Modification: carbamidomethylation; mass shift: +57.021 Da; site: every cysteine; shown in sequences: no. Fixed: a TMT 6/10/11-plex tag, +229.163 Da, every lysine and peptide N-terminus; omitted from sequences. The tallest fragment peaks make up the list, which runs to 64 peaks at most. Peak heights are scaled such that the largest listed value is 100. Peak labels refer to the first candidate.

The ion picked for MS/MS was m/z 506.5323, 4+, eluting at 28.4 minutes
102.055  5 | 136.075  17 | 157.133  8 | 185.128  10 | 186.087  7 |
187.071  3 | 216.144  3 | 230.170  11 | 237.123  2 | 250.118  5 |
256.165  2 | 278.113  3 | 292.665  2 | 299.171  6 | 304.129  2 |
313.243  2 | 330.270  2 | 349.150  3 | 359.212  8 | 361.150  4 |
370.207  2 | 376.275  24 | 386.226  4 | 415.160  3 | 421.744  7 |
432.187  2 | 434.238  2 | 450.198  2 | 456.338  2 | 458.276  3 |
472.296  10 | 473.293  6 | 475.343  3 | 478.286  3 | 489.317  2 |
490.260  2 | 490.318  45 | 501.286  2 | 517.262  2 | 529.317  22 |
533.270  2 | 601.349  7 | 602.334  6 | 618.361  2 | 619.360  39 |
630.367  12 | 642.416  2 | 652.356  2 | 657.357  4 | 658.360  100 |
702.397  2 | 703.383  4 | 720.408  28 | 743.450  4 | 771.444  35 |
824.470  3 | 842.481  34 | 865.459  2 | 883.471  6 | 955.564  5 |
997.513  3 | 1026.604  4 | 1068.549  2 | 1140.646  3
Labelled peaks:
102.055: immonium E
136.075: immonium Y
157.133: internal LA-CO
185.128: internal LA
186.087: internal AN
187.071: internal GE
230.170: tag ion
250.118: internal NY-CO
256.165: internal ALA
278.113: internal NY
299.171: internal LAN
349.150: internal ANY
359.212: b1
370.207: internal ALAN
376.275: y1
450.198: internal ANYT
472.296: b2
473.293: y2-NH3
490.260: y6-H2O++
490.318: y2
529.317: b3
601.349: y3-H2O
602.334: y3-NH3
619.360: y3
630.367: a4
658.360: b4
702.397: y4-H2O
703.383: y4-NH3
720.408: y4
743.450: a5
771.444: b5
824.470: b6-H2O
842.481: b6
865.459: y5-H2O
883.471: y5
955.564: b7
997.513: y6
1026.604: b8
1068.549: y7
1140.646: b9
Suggested sequence: ELGELALANYTENK - 0.99
PTMs: only the fixed ones
Cleavages seen: 13 of 13
Protein: aldehyde dehydrogenase (NAD(+)) (CTHT_0006570, G0RYG1)
Protein positions: 566-579
Taxon: Chaetomium thermophilum
Precursor neutral mass: 2022.100 Da
Order not fixed by the main ion series: none

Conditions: Taxon: Thermochaetoides thermophila. Digestion of the proteins employed trypsin. Recorded with HCD fragmentation (instrument: Q Exactive Plus).